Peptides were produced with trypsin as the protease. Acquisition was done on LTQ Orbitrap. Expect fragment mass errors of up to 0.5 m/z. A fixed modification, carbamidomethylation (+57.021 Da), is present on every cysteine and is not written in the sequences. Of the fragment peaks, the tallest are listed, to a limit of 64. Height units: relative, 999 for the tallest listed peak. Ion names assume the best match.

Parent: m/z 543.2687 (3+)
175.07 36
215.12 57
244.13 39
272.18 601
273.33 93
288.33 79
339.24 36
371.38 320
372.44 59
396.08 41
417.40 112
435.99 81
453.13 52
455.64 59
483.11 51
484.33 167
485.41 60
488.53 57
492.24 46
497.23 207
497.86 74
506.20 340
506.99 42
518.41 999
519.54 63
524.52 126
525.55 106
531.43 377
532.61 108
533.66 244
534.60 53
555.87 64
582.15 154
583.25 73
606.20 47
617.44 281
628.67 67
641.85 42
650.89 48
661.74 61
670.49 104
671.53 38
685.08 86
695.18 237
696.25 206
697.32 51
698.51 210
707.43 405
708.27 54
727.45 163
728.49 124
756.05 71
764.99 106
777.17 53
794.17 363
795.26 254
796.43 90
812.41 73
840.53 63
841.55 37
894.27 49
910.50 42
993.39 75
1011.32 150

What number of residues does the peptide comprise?
The peptide has 14 residues.

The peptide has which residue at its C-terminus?
R (arginine).

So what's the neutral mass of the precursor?
1626.784 Da, where the mass equals 3 times (m/z − 1.00728).

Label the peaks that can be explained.
ion	m/z
y1 +R	175.07
y2 +L	288.33
y4 +TE	518.41
y5 +V	617.44
y11(2+)	650.89
y12(2+) +L	707.43
y13(2+) +D	764.99
b2 +VD	215.12
b8	910.50
b9 +T	1011.32
b9(2+)	506.20
b10(2+) +V	555.87
b13(2+) +TEL	727.45
y12-18(2+)	698.51
b9-18(2+)	497.23
y3 or y7(2+)	417.40
y4 M+1	519.54

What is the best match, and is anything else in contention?
VDLEHSNDTVTELR
Assignment confidence: 99%
Alternative assignments: none

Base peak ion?
The signal at m/z 518.41 is annotated y4: the last 4 residues (TELR), charge 1+.

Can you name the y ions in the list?
y1, y2, y4, y5, y11, y12 and y13.

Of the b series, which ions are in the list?
b2, b8, b9, b10 and b13.

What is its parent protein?
Splicing factor 3b, subunit 3, 130kDa (OSJNBa0026E05.6, Q6YXY3), residues 325 to 338; it is shared, with other genes numbering 1.